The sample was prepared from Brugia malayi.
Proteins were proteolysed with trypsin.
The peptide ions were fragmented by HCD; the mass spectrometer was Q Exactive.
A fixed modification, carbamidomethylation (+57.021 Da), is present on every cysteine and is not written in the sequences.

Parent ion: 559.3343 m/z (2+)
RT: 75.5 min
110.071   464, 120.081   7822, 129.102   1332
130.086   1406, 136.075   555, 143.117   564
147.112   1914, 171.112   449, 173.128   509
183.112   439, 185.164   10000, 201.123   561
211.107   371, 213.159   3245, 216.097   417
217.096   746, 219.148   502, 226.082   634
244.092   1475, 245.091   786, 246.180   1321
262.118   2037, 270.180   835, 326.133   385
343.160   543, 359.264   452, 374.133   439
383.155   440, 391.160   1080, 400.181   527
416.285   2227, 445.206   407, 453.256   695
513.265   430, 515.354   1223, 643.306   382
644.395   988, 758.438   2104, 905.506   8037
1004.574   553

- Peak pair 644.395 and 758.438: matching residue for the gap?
  The peaks are 114.043 apart, matching asparagine (N) with residue mass 114.043.

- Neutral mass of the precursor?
  With 1.00728 as the proton mass, (m/z − 1.00728) × 2 = 1116.654 Da.

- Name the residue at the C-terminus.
  It is lysine (K).

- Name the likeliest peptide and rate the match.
    LVFNEVGLVK, 0.99

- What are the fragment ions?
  [(120.081, "imm. F"), (129.102, "y1-H2O"), (130.086, "y1-NH3"), (143.117, "GL-CO internal"), (147.112, "y1"), (171.112, "GL internal"), (185.164, "a2"), (213.159, "b2"), (216.097, "NE-CO internal"), (226.082, "NE-H2O internal"), (244.092, "NE internal"), (246.180, "y2"), (262.118, "FN internal"), (270.180, "VGL internal"), (343.160, "NEV internal"), (359.264, "y3"), (391.160, "FNE internal"), (400.181, "NEVG internal"), (416.285, "y4"), (453.256, "y8^2"), (515.354, "y5"), (644.395, "y6"), (758.438, "y7"), (905.506, "y8"), (1004.574, "y9")]